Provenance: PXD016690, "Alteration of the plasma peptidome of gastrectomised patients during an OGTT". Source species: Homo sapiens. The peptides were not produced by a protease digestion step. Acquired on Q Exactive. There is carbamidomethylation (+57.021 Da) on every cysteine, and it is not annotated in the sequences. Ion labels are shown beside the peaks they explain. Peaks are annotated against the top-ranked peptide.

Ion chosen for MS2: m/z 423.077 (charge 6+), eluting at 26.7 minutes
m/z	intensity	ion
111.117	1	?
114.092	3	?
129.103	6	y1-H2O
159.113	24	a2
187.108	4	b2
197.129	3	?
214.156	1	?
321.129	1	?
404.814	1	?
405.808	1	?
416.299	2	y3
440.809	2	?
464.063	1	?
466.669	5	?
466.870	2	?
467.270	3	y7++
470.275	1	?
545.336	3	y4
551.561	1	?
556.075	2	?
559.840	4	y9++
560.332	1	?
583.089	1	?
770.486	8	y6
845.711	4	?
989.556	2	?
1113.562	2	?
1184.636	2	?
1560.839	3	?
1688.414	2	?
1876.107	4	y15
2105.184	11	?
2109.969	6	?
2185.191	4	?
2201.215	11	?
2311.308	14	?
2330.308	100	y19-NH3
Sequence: SVQLTEKRMDKVGKYPKELRK, 90%
Calculated monoisotopic mass: 2532.4210 Da; Intensity explained: 64%; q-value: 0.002; Organism: Homo sapiens; Precursor neutral mass: 2532.418 Da; Stretches of unproven order: S1-V2, Q3-E6, K7-V12, G13-K14, P16-K17, L19-K21